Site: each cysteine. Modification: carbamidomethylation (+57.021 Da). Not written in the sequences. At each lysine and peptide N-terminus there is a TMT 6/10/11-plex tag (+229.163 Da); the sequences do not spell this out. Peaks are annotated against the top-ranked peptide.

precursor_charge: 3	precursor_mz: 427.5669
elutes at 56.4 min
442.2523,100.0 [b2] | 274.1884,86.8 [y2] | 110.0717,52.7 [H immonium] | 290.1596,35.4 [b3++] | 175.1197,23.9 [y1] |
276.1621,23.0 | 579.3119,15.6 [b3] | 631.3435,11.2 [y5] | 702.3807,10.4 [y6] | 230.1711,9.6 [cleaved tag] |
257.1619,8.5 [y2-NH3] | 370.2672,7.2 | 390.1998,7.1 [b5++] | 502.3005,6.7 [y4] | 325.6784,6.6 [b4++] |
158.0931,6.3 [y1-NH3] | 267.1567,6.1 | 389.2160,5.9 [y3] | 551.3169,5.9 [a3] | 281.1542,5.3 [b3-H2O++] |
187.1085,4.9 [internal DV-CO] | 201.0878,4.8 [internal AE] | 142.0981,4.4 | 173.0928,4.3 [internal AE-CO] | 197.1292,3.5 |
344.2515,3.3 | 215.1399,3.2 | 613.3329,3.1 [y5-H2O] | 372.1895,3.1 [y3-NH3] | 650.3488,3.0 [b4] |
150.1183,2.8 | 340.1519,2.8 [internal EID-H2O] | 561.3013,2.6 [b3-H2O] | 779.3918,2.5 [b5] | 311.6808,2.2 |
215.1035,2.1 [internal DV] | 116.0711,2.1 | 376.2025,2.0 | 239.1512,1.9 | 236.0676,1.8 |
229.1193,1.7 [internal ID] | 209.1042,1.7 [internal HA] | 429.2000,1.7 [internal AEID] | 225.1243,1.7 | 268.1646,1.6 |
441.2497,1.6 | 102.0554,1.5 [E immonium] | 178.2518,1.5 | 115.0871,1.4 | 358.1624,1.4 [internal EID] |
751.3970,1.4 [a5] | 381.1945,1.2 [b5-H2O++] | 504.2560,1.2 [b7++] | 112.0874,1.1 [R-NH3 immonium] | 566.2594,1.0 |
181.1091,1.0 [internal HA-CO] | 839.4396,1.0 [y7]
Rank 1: PDHAEIDVR [firm]
Modified residues: only the fixed ones | Chemical formula: C52[13C]4H90N15[15N]O18 | Precursor error: +5.1 ppm | Explained intensity: 86% | Bonds covered: 7 of 8 | Source protein: Cell shape-determining protein MreB (mreB, B8FZ06) | Protein positions: 220-228 | Species: Desulfitobacterium hafniense | Observed mass: 1279.679 Da | Residues the ladder does not order: P1-D2

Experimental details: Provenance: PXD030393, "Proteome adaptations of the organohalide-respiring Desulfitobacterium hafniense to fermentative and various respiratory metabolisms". The biological source of the sample is Desulfitobacterium hafniense DCB-2. The sample: strain: DCB-2; material: cells; extract: OFF-Gel peptide fraction; fraction: 02. The protease here was trypsin. The spectra come from Orbitrap Fusion Lumos, and fragmentation was by HCD.